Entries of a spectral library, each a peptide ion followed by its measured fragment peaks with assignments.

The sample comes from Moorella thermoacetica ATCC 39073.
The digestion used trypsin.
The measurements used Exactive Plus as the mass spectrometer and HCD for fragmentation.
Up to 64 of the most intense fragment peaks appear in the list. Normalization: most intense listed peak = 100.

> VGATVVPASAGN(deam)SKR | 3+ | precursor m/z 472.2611
102.055,9%
110.072,27%
115.087,8%
120.081,51%
129.102,98% "a2"
130.086,12%
136.076,21%
141.102,21% "internal PA-CO"
143.118,8%
145.097,7% "internal AT-CO"
147.113,19%
157.097,55% "b2"
157.133,46%
159.077,9% "internal AS"
169.097,26% "internal PA"
171.149,12%
173.092,9% "internal AT"
173.129,19% "internal TV-CO"
175.119,51% "y1"
183.113,15% "internal TV-H2O"
185.128,12%
191.118,15%
201.123,30% "internal TV"
212.103,17% "internal GAT-H2O"
219.112,7%
228.134,15% "b3"
230.113,16% "internal GAT"
244.166,11%
251.150,7%
254.150,22%
256.130,9% "internal PAS"
283.176,14%
311.171,45% "b4-H2O"
329.182,25% "b4"
360.686,7% "y7²⁺"
382.246,9%
390.246,49% "y3"
400.257,8% "a5"
410.240,24% "b5-H2O"
428.253,15% "b5"
435.725,13% "y9-H2O²⁺"
444.730,81% "y9²⁺"
449.191,11%
486.736,7%
494.265,17% "y10²⁺"
496.252,17%
505.272,9% "y4"
509.312,9% "b6-H2O"
516.293,11%
543.243,10%
562.294,29% "y5"
595.322,12%
617.282,24%
633.332,15% "y6"
645.331,8%
658.270,12%
688.317,7%
715.470,7%
720.363,39% "y7"
742.343,9%
759.372,39%
791.401,23% "y8"
888.453,100% "y9"
987.526,9% "y10"
Posterior probability: 99%

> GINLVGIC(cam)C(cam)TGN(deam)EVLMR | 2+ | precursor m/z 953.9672
133.043,6% "C(cam) immonium"
136.076,12%
143.118,19% "a2"
147.113,4%
156.741,4%
159.091,10%
171.113,16% "b2"
175.119,25% "y1"
183.149,8%
185.165,5% "internal LV-CO"
197.129,5%
200.139,14% "internal IN-CO"
201.123,4%
209.103,4%
211.144,4%
213.159,4% "internal LV"
228.134,15% "internal IN"
285.155,79% "b3"
286.164,9%
300.155,4%
306.159,8% "y2"
327.202,10% "internal NLV"
339.203,9%
353.219,5%
367.197,7%
370.244,22% "a4"
371.240,16%
384.225,15% "internal NLVG"
395.267,4%
398.239,35% "b4"
419.243,10% "y3"
452.287,15%
469.316,7% "a5"
470.309,7%
480.280,6% "b5-NH3"
497.310,8% "b5"
509.310,7%
518.315,9% "y4"
537.304,7% "b6-NH3"
554.332,6% "b6"
640.413,5%
647.353,49% "y5"
762.383,7% "y6"
768.471,7%
819.402,11% "y7"
839.509,15%
920.102,8%
920.449,11% "y8"
990.966,4%
1035.477,4%
1038.480,4%
1080.482,14% "y9"
1135.584,5%
1162.730,5%
1177.035,4%
1219.751,4%
1223.475,5% "y10-NH3"
1239.522,4%
1240.511,47% "y10"
1275.606,5%
1353.596,12% "y11"
1409.663,6%
1410.618,100% "y12"
1509.687,22% "y13"
Posterior probability: 99%

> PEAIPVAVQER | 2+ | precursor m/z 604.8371
84.045,6% "E-H2O immonium"
84.082,17%
86.097,30% "L/I immonium"
88.712,2%
88.718,4%
101.071,4% "Q immonium"
102.056,5% "E immonium"
110.072,11%
112.087,3% "R-NH3 immonium"
115.087,3%
120.081,10%
129.103,22%
130.087,5%
133.043,2%
136.076,10%
143.118,4% "internal VA-CO"
147.113,8%
149.071,2%
155.081,2%
157.134,4%
158.093,3% "y1-NH3"
159.092,6%
169.134,3% "internal PV-CO"
171.113,2% "internal VA"
173.092,2% "internal EA-CO"
173.129,2%
175.119,19% "y1"
185.165,2%
186.124,2%
187.145,2%
197.129,4% "internal PV"
199.108,13% "a2"
201.087,2% "internal EA"
201.123,3%
226.155,4%
227.103,33% "b2"
228.135,2% "internal VQ"
229.119,2%
240.134,2%
242.130,4%
244.166,24%
260.197,2%
268.166,3% "internal PVA"
298.140,77% "b3"
333.138,3%
346.214,3%
361.134,8%
383.229,19% "a4"
390.253,2%
399.726,3% "y7²⁺"
407.267,2%
411.225,8% "b4"
522.247,2%
531.285,2% "y4"
587.303,2%
595.816,2%
602.328,4% "y5"
629.323,2%
701.397,3% "y6"
781.421,4% "y7-NH3"
798.447,100% "y7"
911.536,4% "y8"
982.571,10% "y9"
1111.613,3% "y10"
Posterior probability: 99%

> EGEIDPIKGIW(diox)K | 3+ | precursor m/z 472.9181
102.055,46% "a1"
110.071,74%
112.087,11%
120.081,51%
129.066,11%
129.102,100% "y1-H2O"
130.050,16%
130.065,11%
130.086,25% "y1-NH3"
136.076,28%
141.066,20%
143.118,14%
147.113,36% "y1"
155.081,11%
157.133,24%
159.091,28% "W immonium"
169.061,33% "b2-H2O"
169.133,15%
175.119,71%
183.113,11%
183.149,42%
185.128,11%
185.165,19%
187.071,13% "b2"
197.128,36%
199.181,12%
201.123,69%
211.144,12%
213.087,11%
215.139,20%
229.116,17%
246.157,12%
253.093,11%
272.172,9%
298.104,14% "b3-H2O"
325.186,15%
346.695,16%
351.205,10%
358.212,28%
365.181,33% "y2"
387.212,15%
437.263,98% "y7²⁺"
463.734,14%
464.227,17%
487.298,44%
494.776,38% "y8²⁺"
519.297,10%
530.771,11%
535.287,47% "y4"
551.321,12% "y9²⁺"
576.820,14%
577.314,11%
581.810,11%
590.815,11%
608.817,16%
613.808,18%
616.339,32%
622.815,23%
623.316,23%
663.382,41% "y5"
688.336,10%
715.416,25%
776.466,13% "y6"
873.522,17% "y7"
Posterior probability: 90%

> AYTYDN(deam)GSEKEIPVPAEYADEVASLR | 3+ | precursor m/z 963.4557
207.112,21% "a2"
235.107,13% "b2"
237.123,6% "internal YT-CO"
265.117,5% "internal YT"
270.145,3%
298.139,28% "internal PAE"
300.155,6% "internal EVA"
318.144,7% "b3-H2O"
336.154,11% "b3"
375.235,9% "y3"
380.143,3% "internal TYD"
404.215,3%
433.208,4%
435.226,4%
446.272,12% "y4"
449.200,3%
461.204,9% "internal PAEY"
463.217,3%
517.302,5%
532.239,5% "internal PAEYA"
545.340,12% "y5"
562.288,4%
567.348,4%
644.323,4%
647.266,6% "internal PAEYAD"
660.824,45% "y12²⁺"
674.382,22% "y6"
678.782,4%
759.356,4%
760.383,5%
789.408,28% "y7"
840.445,4%
860.445,34% "y8"
874.378,4%
931.947,4%
984.354,4% "b9-H2O"
1002.366,3% "b9"
1023.508,36% "y9"
1035.507,9%
1037.445,4%
1070.503,3%
1134.537,5% "y10-H2O"
1138.489,7%
1152.550,28% "y10"
1164.547,5%
1223.590,19% "y11"
1241.499,7% "b11-H2O"
1258.517,4%
1259.506,27% "b11"
1265.599,10%
1320.641,100% "y12"
1327.616,3% "y24²⁺"
1334.611,4%
1344.591,3% "a12"
1354.573,4% "b12-H2O"
1356.562,3%
1364.664,11%
1371.622,3%
1372.589,30% "b12"
1419.705,5% "y13"
1455.628,5%
1516.760,35% "y14"
1540.717,3% "a14"
1568.709,20% "b14"
Posterior probability: 90%